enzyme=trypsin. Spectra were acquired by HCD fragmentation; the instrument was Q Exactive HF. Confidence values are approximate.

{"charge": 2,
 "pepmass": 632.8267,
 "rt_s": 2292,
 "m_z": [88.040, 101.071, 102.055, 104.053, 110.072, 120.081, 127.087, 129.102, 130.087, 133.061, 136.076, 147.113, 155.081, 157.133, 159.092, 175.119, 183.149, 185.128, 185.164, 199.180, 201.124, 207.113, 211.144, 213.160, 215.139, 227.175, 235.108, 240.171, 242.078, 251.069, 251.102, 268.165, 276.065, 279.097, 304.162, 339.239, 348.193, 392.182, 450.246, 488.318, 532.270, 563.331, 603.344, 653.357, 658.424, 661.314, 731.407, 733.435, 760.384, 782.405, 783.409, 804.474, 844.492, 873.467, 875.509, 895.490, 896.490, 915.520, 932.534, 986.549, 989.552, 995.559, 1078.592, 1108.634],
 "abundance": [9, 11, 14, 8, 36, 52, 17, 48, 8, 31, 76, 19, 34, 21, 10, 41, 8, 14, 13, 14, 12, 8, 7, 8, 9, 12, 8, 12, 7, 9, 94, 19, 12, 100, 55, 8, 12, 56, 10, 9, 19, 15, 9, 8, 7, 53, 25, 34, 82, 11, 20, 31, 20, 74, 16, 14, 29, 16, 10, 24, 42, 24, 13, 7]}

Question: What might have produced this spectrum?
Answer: DYLLVELDER
Assignment confidence: very high
Alternative assignments: n/a

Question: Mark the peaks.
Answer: 88.040 (a1) | 102.055 (immonium E) | 136.076 (immonium Y) | 175.119 (y1) | 185.164 (internal LV-CO) | 199.180 (internal LL-CO) | 213.160 (internal LV) | 227.175 (internal LL) | 251.102 (a2) | 279.097 (b2) | 304.162 (y2) | 392.182 (b3) | 532.270 (y4) | 661.314 (y5) | 760.384 (y6) | 873.467 (y7) | 986.549 (y8)

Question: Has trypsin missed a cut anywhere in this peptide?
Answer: No missed cleavages.